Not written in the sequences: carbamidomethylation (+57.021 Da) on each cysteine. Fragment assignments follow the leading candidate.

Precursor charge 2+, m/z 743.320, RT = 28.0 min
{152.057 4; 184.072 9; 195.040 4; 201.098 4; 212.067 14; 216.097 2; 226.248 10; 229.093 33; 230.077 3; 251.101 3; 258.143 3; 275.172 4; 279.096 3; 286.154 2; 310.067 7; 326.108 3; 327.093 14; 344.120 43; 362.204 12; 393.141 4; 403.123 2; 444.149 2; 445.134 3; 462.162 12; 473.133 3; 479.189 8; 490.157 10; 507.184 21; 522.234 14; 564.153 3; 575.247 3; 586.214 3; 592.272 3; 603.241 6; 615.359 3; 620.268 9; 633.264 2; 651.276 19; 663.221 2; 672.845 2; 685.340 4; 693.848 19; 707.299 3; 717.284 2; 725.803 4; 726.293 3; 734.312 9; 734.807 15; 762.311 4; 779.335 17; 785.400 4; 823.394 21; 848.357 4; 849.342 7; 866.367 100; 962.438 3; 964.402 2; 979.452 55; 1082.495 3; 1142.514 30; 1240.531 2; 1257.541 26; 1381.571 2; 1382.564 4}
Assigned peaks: 275.172 -> y2, 362.204 -> y3, 522.234 -> y4, 651.276 -> y5, 779.335 -> y6, 866.367 -> y7, 979.452 -> y8, 1142.514 -> y9, 1257.541 -> y10, 229.093 -> b2, 344.120 -> b3, 507.184 -> b4, 620.268 -> b5, 707.299 -> b6, 964.402 -> b8, 258.143 -> y2-NH3, 633.264 -> y5-H2O, 762.311 -> y6-NH3, 848.357 -> y7-H2O, 849.342 -> y7-NH3, 212.067 -> b2-NH3, 326.108 -> b3-H2O, 327.093 -> b3-NH3, 490.157 -> b4-NH3, 603.241 -> b5-NH3, 201.098 -> a2, 479.189 -> a4, 592.272 -> a5, 734.312 -> prec-H2O^2, 734.807 -> prec-NH3^2, 216.097 -> int SQ, 230.077 -> int ND, 251.101 -> int DY-CO, 279.096 -> int DY, 393.141 -> int NDY
Peptide candidates:
1) NNDYLSQECSQK | near certain, 99%
Modified residues: only the fixed ones
Elemental formula: C59H92N18O25S
Share of listed intensity explained: 77%
Bonds covered: 9 of 11
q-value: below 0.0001
Precursor neutral mass: 1484.625 Da
Order taken from the database: Q11-K12

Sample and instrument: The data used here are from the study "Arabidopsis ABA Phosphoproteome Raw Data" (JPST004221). This sample is of Arabidopsis thaliana origin. Conditions of this sample: strain: Col-0; genotype: wild type; material: shoot; treatment: abscisic acid (ABA); dose: 50 µM; time: 90 min; extract: phosphopeptide enrichment (HAMMOC). Proteolytic enzyme: trypsin. Measured on Q Exactive (HCD).